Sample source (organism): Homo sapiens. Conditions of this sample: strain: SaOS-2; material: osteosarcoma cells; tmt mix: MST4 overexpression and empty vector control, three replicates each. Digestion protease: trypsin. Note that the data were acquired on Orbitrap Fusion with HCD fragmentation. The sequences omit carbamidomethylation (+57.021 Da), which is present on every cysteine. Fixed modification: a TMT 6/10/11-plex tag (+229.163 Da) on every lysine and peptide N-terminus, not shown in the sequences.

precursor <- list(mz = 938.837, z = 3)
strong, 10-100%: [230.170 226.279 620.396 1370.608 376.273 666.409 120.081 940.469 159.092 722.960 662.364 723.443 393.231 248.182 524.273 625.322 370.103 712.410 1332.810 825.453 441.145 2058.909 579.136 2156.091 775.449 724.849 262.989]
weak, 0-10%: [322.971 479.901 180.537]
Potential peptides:
  YMTISDEWDIPEKQPFK 99%
Modifications: only the fixed ones | Molecular formula: C122[13C]12H203N24[15N]3O36S | Theoretical neutral mass: 2813.4918 Da | Bonds covered: 9 of 16 | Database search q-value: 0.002 | Protein match: Eukaryotic translation initiation factor 3 subunit B (EIF3B, P55884) | Organism: Homo sapiens | Precursor neutral mass: 2813.489 Da
Labelled peaks:
- 376.273: y1
- 620.396: y3
- 666.409: y7++
- 722.960: y8++
- 393.231: b1
- 524.273: b2
- 625.322: b3
- 825.453: b5
- 940.469: b6
- 1370.608: b9
- 120.081: F immonium
- 159.092: W immonium
- 230.170: intact tag